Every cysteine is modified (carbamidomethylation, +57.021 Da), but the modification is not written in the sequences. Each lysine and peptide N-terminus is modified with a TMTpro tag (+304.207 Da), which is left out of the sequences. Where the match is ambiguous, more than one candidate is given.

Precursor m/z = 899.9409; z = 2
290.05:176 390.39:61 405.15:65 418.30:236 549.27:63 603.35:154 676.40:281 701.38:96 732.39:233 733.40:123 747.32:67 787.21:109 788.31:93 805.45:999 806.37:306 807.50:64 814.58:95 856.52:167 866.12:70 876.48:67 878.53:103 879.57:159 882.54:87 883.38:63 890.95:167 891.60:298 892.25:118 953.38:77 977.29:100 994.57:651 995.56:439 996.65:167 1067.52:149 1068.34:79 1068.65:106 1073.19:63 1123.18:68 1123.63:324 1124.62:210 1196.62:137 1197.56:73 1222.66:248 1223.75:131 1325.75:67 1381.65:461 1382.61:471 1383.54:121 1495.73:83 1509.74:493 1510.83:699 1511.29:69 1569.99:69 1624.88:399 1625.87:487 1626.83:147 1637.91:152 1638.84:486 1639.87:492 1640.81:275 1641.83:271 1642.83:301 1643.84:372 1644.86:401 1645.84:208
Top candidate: LGQEFDEVTADDR [very high]
Modified residues: only the fixed ones
Precursor error: -1.8 ppm
Share of listed intensity explained: 55%
Bonds covered: 10 of 12
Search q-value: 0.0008
Source protein: Fatty acid binding protein 4 (FABP4, F7GLY0)
Residues: 67-79
Protein's organism: Macaca mulatta
Assignments: 290.05 (y2), 390.39 (a1), 405.15 (y3), 418.30 (b1), 603.35 (b3), 676.40 (y6), 732.39 (b4), 733.40 (b4 isotope), 805.45 (y7), 806.37 (y7 isotope), 879.57 (b5), 890.95 (precursor-H2O++), 994.57 (b6), 995.56 (b6 isotope), 1067.52 (y9), 1068.34 (y9 isotope), 1123.63 (b7), 1124.62 (b7 isotope), 1196.62 (y10), 1197.56 (y10 isotope), 1222.66 (b8), 1223.75 (b8 isotope), 1381.65 (y12), 1382.61 (y12 isotope), 1509.74 (b11), 1624.88 (b12), 1625.87 (b12 isotope)

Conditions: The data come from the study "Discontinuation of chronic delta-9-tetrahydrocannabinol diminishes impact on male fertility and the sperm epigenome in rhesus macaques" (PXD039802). organism=Macaca mulatta. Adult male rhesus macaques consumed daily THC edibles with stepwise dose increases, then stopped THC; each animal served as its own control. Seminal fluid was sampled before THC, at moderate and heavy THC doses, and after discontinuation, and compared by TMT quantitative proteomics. Recorded for this sample: run type: fraction series; material: seminal fluid; mixed conditions: pre-THC, moderate THC, heavy THC and post-discontinuation samples plus pooled reference. The sample was digested using trypsin. The measurements were made on Orbitrap Fusion. The fragment scans are low resolution (about ±0.5 m/z).